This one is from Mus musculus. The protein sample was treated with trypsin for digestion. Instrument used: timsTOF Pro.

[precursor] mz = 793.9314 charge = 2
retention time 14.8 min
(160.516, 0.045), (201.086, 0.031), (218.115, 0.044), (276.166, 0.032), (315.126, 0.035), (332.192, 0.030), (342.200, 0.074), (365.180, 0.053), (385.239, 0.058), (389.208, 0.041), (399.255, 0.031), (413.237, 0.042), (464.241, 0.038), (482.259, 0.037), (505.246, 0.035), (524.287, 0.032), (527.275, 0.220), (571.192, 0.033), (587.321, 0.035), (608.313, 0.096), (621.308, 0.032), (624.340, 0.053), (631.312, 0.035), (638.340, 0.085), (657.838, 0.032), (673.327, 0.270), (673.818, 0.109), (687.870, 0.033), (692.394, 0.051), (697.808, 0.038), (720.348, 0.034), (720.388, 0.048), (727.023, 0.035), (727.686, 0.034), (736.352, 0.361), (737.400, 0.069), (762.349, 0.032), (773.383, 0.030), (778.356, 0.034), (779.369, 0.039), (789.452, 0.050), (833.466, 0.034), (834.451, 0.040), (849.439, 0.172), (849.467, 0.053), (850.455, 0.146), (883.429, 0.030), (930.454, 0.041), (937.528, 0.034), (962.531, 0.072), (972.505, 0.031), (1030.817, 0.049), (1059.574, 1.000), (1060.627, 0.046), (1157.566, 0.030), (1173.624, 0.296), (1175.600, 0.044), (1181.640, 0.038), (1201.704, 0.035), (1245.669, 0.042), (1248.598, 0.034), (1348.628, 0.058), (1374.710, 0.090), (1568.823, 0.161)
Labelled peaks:
y3 +NAK: 332.19
y4 +G: 389.21
y7 +EAF: 736.35
y8 +L: 849.44
y9 +L: 962.53
y10 +P: 1059.57
y11 +N: 1173.62
y11++: 587.32
b3 +IVE: 342.20
b4 +A: 413.24
b5 +N: 527.28
b6 +P: 624.34
b7-NH3: 720.39
b8-NH3: 833.47
a4: 385.24
internal-EA: 201.09
internal-EAN: 315.13
Candidates:
1. IVEANPLLEAFGNAK as its M+1 isotope, probability 0.90
Formula: C72H116N18O22
Monoisotopic mass: 1584.8512 Da
Explained intensity: 51%
Cleavages seen: 8 of 14
Observed mass: 1585.848 Da (M+1 peak)
Order taken from the database: I1-E3, E9-F11, N13-K15